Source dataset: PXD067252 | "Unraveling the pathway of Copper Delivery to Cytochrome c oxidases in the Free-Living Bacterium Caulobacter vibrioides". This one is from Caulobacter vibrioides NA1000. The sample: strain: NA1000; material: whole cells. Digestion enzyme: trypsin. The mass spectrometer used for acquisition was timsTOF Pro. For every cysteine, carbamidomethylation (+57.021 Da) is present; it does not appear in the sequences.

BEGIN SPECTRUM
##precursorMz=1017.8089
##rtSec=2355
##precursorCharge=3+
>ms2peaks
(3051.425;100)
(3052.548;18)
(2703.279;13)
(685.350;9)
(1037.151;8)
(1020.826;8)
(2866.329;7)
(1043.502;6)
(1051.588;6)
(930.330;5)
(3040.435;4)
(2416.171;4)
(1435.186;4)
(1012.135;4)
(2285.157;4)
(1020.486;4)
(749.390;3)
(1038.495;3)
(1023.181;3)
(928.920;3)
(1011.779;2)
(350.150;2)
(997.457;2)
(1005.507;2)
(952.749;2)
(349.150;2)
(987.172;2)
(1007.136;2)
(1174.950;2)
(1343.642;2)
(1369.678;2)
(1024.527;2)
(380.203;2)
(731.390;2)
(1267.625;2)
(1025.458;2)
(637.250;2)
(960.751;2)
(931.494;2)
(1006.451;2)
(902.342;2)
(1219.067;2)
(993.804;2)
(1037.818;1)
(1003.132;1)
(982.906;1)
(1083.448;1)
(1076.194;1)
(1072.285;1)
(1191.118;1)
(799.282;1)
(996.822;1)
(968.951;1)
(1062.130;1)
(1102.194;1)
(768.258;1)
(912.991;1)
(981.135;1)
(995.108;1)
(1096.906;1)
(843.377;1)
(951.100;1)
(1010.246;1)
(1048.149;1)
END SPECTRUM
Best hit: NAYGDDMYIVHFQQPGVADAQLGADVEK
Confidence: 90%
Chemical formula: C134H199N35O45S
Precursor mass error: -1.0 ppm
Matched intensity: 54%
Protein: Epoxide hydrolase (CCNA_01287, A0A0H3C661)
Taxon: Caulobacter vibrioides
Observed mass: 3050.405 Da
Residues the ladder does not order: N1-A2, G4-D6, I9-Q13, P15-Q21, L22-K28
What each peak is: {"349.150": "b3", "685.350": "y14++", "731.390": "y7", "749.390": "y15++", "930.330": "b8", "1012.135": "parent-NH3+++", "1343.642": "y25-NH3++", "1369.678": "y14", "2285.157": "y21", "2416.171": "y22", "2703.279": "y25", "2866.329": "y26", "3051.425": "parent"}